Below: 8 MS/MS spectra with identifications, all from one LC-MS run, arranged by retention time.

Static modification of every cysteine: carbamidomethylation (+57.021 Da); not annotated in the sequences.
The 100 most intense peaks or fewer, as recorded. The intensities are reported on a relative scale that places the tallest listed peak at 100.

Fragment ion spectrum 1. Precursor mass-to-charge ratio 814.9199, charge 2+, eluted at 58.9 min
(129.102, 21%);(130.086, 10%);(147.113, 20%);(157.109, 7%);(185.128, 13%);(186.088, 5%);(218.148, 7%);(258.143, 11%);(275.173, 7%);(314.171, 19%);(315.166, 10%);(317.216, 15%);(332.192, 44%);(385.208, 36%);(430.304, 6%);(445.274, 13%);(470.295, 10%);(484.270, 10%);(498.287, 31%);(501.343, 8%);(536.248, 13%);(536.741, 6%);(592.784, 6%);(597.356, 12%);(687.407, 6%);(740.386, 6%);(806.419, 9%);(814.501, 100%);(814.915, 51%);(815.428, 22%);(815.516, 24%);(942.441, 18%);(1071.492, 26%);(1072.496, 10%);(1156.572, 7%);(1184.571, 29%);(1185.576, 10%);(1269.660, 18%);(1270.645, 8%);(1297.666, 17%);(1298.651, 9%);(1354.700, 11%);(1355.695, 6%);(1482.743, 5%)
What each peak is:
y1 +K: 147.113
y2 +Q: 275.173
y3 +G: 332.192
y4 +I: 445.274
y6 +EL: 687.407
b6: 740.386
b8 +SD: 942.441
b9 +E: 1071.492
b9++: 536.248
b10 +L: 1184.571
b10++: 592.784
b11 +I: 1297.666
b12 +G: 1354.700
b13 +Q: 1482.743
y1-H2O: 129.102
y1-NH3: 130.086
y2-NH3: 258.143
y3-NH3: 315.166
a10: 1156.572
a11: 1269.660
precursor-NH3++: 806.419
int GQ: 186.088
b9 13C: 1072.496
b10 13C: 1185.576
b12 13C: 1355.695
Peptide: RHIFGESDELIGQK
Assignment confidence: 0.99
Molecular formula: C71H113N21O23 | Neutral mass: 1627.825 Da

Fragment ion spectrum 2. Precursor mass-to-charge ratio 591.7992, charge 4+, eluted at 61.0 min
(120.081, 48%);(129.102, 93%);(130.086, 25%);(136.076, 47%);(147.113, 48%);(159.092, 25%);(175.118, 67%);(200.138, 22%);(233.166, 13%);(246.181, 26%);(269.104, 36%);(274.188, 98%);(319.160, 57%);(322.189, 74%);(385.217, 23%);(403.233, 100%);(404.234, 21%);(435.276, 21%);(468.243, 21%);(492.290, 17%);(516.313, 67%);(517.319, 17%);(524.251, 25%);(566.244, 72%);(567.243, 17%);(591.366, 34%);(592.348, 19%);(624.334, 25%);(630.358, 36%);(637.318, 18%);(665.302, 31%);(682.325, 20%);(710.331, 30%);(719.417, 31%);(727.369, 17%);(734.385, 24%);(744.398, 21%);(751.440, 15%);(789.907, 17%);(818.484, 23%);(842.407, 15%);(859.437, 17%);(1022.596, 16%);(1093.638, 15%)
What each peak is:
y1 +R: 175.118
y2 +V: 274.188
y3 +E: 403.233
y4 +L: 516.313
y5 +N: 630.358
y6 +N: 744.398
y7 +D: 859.437
y19+++: 727.369
b3 +LAH: 322.189
b4 +L: 435.276
b5 +G: 492.290
b7 +VQ: 719.417
b8 +V: 818.484
b12++: 624.334
y3-H2O: 385.217
y7-NH3: 842.407
y3 13C: 404.234
y4 13C: 517.319
Peptide: LAHLGVQVKGEDEEDNNLEVR
Assignment confidence: 0.99
Molecular formula: C99H162N30O37 | Neutral mass: 2363.168 Da

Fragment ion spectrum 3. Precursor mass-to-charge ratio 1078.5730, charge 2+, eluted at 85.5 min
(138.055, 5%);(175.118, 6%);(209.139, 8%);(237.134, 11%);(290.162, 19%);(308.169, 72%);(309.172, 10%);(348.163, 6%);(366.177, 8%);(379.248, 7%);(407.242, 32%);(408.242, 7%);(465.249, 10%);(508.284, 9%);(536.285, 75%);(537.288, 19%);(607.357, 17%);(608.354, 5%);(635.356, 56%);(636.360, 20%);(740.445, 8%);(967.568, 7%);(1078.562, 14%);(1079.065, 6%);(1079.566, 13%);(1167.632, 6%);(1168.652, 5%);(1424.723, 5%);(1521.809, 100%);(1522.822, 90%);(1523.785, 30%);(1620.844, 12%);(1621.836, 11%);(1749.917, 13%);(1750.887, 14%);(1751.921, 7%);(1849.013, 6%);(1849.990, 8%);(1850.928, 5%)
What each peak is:
y1 +R: 175.118
y7: 740.445
y9 +NL: 967.568
y11 +AE: 1167.632
y14 +GAE: 1424.723
y15 +P: 1521.809
y16 +V: 1620.844
y17 +E: 1749.917
y18 +V: 1849.013
b3 +GIH: 308.169
b4 +V: 407.242
b5 +E: 536.285
b6 +V: 635.356
b3-H2O: 290.162
a4: 379.248
a6: 607.357
int HV-CO: 209.139
int HV: 237.134
int HVE: 366.177
int HVEV: 465.249
b3 13C: 309.172
b4 13C: 408.242
b5 13C: 537.288
b6 13C: 636.360
y15 13C: 1522.822
y16 13C: 1621.836
Peptide: GIHVEVPGAEAENLGPLQVAR
Assignment confidence: 0.90
Molecular formula: C94H154N28O30 | Neutral mass: 2155.131 Da

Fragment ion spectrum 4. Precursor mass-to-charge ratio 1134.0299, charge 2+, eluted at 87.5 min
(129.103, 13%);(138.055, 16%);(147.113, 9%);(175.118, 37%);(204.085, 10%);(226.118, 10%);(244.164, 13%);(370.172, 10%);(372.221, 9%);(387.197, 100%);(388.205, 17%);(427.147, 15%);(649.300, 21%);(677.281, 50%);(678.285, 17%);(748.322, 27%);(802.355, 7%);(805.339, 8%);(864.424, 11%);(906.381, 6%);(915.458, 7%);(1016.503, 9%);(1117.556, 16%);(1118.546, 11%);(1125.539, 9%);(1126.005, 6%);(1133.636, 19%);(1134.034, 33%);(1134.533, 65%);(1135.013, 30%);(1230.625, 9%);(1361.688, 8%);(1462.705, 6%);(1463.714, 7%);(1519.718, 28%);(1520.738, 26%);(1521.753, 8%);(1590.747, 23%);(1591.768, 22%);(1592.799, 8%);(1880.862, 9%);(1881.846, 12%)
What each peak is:
y1 +R: 175.118
y3 +PD: 387.197
y7: 802.355
y8 +L: 915.458
y9 +T: 1016.503
y10 +T: 1117.556
y11 +L: 1230.625
y12 +M: 1361.688
y13 +T: 1462.705
y14 +G: 1519.718
y15 +A: 1590.747
y16++ +H: 864.424
b4: 427.147
b6 +LH: 677.281
b7 +A: 748.322
b8 +G: 805.339
b9 +T: 906.381
b18: 1880.862
y3-NH3: 370.172
precursor-NH3++: 1125.539
precursor++: 1134.034
b6 13C: 678.285
precursor++ 13C: 1134.533
y13 13C: 1463.714
Peptide: (pyro)-QEEGLHAGTMLTTLTAQDPDR
Assignment confidence: 0.99
Molecular formula: C94H151N27O36S | Neutral mass: 2266.045 Da

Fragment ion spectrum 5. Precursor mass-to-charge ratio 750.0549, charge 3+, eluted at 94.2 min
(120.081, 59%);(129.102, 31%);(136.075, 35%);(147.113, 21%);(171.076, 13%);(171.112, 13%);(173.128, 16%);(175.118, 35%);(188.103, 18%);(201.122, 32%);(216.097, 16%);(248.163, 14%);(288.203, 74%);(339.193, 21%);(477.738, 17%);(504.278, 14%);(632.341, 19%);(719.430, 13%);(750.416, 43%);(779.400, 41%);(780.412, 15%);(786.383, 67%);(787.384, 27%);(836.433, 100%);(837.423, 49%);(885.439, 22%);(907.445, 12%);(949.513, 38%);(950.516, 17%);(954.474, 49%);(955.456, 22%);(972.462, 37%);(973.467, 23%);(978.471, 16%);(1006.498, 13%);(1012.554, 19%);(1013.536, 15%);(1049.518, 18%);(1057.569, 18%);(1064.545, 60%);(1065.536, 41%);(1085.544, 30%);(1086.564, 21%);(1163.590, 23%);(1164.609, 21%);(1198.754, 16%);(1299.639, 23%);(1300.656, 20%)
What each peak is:
y1 +R: 175.118
y2 +L: 288.203
y4 +TD: 504.278
y5 +Q: 632.341
y6 +F: 779.400
y7 +G: 836.433
y8 +L: 949.513
y9 +D: 1064.545
y10 +V: 1163.590
b8: 786.383
b9 +V: 885.439
b10 +S: 972.462
b11 +L: 1085.544
b13 +VD: 1299.639
b10-H2O: 954.474
b10-NH3: 955.456
b10-H2O++: 477.738
int LG: 171.112
int SL-CO: 173.128
int SL: 201.122
int AGS: 216.097
imm(F): 120.081
b8 13C: 787.384
y8 13C: 950.516
b10 13C: 973.467
Peptide: LRGEAGSDVSLVDLGFQTDLR
Assignment confidence: 0.99
Molecular formula: C96H158N28O34 | Neutral mass: 2247.143 Da

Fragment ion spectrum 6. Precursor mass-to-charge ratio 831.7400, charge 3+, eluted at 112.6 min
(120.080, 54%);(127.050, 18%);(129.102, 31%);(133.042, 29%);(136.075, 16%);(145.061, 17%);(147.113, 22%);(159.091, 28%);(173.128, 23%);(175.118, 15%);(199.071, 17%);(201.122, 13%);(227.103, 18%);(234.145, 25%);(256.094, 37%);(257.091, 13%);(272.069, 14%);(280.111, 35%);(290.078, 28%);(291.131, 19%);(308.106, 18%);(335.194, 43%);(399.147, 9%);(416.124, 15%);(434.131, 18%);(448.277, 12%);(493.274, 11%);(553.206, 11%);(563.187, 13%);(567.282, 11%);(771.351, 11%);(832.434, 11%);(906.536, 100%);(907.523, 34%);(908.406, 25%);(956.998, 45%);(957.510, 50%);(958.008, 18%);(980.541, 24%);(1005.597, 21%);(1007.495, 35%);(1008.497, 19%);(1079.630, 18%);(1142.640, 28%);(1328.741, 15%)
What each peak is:
y1 +K: 147.113
y2 +S: 234.145
y3 +T: 335.194
y4 +I: 448.277
y8: 906.536
y9 +V: 1005.597
y10 +H: 1142.640
y11 +W: 1328.741
y17++: 956.998
b2 +GS: 145.061
b4 +EC: 434.131
y1-H2O: 129.102
b2-H2O: 127.050
b3-H2O: 256.094
b4-H2O: 416.124
b5-H2O: 563.187
int SL-CO: 173.128
int SL: 201.122
int PE: 227.103
int EC-H2O: 272.069
int CF-CO: 280.111
int EC: 290.078
int CF: 308.106
imm(F): 120.080
imm(C(cam)): 133.042
imm(W): 159.091
Peptide: GSECFPETGSLWHVPLTFITSK
Assignment confidence: 0.99
Molecular formula: C114H169N27O34S | Neutral mass: 2492.198 Da

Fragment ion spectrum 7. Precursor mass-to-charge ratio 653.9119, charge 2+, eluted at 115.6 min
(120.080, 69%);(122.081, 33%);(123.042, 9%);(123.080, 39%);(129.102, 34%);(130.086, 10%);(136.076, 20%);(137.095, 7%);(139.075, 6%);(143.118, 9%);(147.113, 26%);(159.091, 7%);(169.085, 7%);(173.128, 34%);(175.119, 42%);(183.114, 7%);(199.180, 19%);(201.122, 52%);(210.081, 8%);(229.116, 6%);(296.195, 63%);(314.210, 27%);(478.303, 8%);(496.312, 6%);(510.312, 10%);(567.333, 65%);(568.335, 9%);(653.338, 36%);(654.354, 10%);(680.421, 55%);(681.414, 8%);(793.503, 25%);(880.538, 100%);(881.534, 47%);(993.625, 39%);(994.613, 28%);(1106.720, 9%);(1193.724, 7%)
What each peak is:
y1 +R: 175.119
y4 +HVV: 510.312
y5 +G: 567.333
y6 +L: 680.421
y7 +L: 793.503
y8 +S: 880.538
y9 +L: 993.625
y10 +I: 1106.720
y11 +S: 1193.724
b2 +LS: 201.122
b3 +I: 314.210
b2-H2O: 183.114
b3-H2O: 296.195
b5-H2O: 496.312
a2: 173.128
y5 13C: 568.335
y8 13C: 881.534
Peptide: LSILSLLGHVVR
Assignment confidence: 0.99
Molecular formula: C60H107N17O15 | Neutral mass: 1305.809 Da

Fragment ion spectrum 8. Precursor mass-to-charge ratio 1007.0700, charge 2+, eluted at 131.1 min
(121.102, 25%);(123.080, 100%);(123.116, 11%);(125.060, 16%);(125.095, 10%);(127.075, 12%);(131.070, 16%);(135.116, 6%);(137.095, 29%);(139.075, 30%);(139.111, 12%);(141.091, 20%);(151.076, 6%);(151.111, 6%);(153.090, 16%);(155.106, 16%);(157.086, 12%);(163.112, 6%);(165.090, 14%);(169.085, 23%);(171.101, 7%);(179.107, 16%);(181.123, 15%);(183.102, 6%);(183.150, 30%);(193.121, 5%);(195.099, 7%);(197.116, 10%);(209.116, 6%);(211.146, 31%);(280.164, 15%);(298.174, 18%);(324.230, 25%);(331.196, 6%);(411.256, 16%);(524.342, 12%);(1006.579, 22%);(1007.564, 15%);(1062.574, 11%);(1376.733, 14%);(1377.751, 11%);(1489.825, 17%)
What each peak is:
y3 +SPK: 331.196
y10: 1062.574
y13 +NTV: 1376.733
y14 +L: 1489.825
b3 +ISP: 298.174
b4 +I: 411.256
b5 +I: 524.342
b3-H2O: 280.164
Peptide: ISPIILNTVMTIMAALSPK
Assignment confidence: 0.90
Molecular formula: C91H161N21O25S2 | Neutral mass: 2012.125 Da

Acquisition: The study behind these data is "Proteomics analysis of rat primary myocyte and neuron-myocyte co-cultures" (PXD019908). Organism: Rattus norvegicus. The study asks how sympathetic neurons affect cardiomyocyte network dynamics and conduction, using neonatal rat cardiomyocyte monocultures and sympathetic stellate neuron–cardiomyocyte co-cultures. Label-free proteomics compared co-cultures with myocyte monocultures. Only the co-culture runs are in this set. Proteins were subjected to digestion with trypsin. The spectra were recorded on Q Exactive.